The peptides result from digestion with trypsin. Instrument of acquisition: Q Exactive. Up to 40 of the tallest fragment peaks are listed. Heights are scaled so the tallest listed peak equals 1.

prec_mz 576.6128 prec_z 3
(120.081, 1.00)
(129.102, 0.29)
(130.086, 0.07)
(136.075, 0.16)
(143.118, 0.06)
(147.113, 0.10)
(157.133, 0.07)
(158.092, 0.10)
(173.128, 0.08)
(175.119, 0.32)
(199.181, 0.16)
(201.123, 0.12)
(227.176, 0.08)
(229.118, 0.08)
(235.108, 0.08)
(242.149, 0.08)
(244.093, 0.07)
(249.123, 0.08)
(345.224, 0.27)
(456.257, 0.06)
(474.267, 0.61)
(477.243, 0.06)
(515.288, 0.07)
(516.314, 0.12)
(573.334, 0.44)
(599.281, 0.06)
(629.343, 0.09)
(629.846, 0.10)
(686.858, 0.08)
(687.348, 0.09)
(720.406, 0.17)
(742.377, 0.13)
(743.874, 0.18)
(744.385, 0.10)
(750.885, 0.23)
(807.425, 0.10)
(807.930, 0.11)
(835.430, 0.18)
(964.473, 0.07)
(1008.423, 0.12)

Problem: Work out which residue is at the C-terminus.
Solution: Arginine, symbol R.

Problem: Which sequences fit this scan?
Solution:
- SKDQGTFEDFVEGLR (confidence 98%)

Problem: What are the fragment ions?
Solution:
175.119: y1
345.224: y3
474.267: y4
573.334: y5
720.406: y6
835.430: y7
964.473: y8
1008.423: b9
158.092: y1-NH3
456.257: y4-H2O
599.281: b6-H2O
201.123: int(VE-CO)
229.118: int(VE)
244.093: int(DQ)
249.123: int(TF)
120.081: imm. F